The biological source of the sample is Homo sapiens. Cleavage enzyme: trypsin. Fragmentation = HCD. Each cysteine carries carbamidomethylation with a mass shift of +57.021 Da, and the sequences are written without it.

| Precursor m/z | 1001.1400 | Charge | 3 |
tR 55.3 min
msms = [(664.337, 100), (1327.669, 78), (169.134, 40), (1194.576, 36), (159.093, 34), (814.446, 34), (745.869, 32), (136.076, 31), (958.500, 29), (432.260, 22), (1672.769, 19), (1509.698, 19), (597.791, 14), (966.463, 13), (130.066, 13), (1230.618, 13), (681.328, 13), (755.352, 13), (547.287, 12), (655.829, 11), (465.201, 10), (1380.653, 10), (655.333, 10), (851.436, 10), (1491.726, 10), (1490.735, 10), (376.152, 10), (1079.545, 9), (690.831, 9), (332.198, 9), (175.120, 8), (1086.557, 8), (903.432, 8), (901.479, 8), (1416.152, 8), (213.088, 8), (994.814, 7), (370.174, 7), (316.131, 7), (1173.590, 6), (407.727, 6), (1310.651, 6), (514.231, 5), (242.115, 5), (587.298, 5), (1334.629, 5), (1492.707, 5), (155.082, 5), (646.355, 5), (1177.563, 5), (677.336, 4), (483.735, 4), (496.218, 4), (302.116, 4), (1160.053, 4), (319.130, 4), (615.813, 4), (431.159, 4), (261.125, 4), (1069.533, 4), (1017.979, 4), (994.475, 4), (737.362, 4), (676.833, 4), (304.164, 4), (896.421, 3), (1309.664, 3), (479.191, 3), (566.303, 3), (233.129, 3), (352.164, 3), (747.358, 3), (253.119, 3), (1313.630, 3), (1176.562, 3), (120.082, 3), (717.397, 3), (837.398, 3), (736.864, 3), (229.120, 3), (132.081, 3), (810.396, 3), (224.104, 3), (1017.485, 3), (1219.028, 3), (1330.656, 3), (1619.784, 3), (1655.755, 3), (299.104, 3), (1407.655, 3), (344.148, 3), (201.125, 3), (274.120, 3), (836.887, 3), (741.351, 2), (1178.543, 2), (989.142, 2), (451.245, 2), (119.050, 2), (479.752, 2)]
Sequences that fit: {"(ac)-KYSFDGLDLDWEYPGSQGSPAVDKER": 0.99}
Mods: acetylation on the N-terminus
Molecular formula: C134H193N33O46
Calculated mass: 3000.3777 Da
Precursor mass error: +6.8 ppm
Cleavages seen: 20 of 25
Species: Homo sapiens
Observed mass: 3000.398 Da
Residues the ladder does not order: S3-D5, G6-D8, L9-D10
Labelled peaks: 175.120 y1, 304.164 y2, 432.260 y3, 547.287 y4, 646.355 y5, 717.397 y6, 814.446 y7, 407.727 y7^2+, 901.479 y8, 451.245 y8^2+, 958.500 y9, 479.752 y9^2+, 1086.557 y10, 1173.590 y11, 587.298 y11^2+, 1230.618 y12, 615.813 y12^2+, 1327.669 y13, 664.337 y13^2+, 1490.735 y14, 745.869 y14^2+, 1619.784 y15, 810.396 y15^2+, 903.432 y16^2+, 1017.485 y18^2+, 1160.053 y21^2+, 1334.629 y24^2+, 1416.152 y25^2+, 1178.543 b21^2+, 1069.533 y10-NH3, 1309.664 y13-H2O, 1310.651 y13-NH3, 655.333 y13-H2O^2+, 655.829 y13-NH3^2+, 736.864 y14-H2O^2+, 737.362 y14-NH3^2+, 1407.655 y25-NH3^2+, 155.082 PG internal, 201.125 LD-CO internal, 224.104 PGS-H2O internal, 229.120 LD internal, 233.129 YP-CO internal, 242.115 PGS internal, 261.125 YP internal, 274.120 DW-CO internal, 302.116 DW internal, 316.131 WE internal, 344.148 DLD internal, 370.174 PGSQ internal, 431.159 DWE internal, 514.231 PGSQGS internal, 120.082 imm(F), 136.076 imm(Y), 159.093 imm(W), 1017.979 y18^2+ iso1, 1491.726 y14 iso1